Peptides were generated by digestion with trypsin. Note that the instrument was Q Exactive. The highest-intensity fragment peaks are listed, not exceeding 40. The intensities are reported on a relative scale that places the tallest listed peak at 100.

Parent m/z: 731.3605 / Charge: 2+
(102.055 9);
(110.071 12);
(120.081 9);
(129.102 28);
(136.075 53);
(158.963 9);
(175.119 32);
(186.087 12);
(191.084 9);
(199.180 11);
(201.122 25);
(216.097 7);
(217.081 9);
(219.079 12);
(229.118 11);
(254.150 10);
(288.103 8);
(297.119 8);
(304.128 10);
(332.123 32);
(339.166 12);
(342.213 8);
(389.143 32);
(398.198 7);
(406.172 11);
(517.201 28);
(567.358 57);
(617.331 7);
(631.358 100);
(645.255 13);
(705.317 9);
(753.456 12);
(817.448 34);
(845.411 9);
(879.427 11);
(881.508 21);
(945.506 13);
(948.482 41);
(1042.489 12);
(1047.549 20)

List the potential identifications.
[Gln->pyro-Glu]-QGYGQQSVPM[Oxidation]VIR
P(correct): 0.99

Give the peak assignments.
y1 175.12
y5 631.36
y7 817.45
y8 945.51
b3 332.12
b4 389.14
b5 517.20
b6 645.26
y5-CH4SO 567.36
y7-CH4SO 753.46
a3 304.13
GQ internal 186.09
QS internal 216.10
GYGQ internal 406.17
immonium Y 136.08

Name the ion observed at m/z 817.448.
m/z 817.448 = y7; the last 7 residues (SVPMVIR), charge 1+.

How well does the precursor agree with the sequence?
By calculation the m/z is 731.3614, which means an error of -1.2 ppm.

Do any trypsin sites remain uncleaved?
Zero missed sites.

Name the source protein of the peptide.
Protein GMH1 (GMH1, P36125), residues 31 to 43.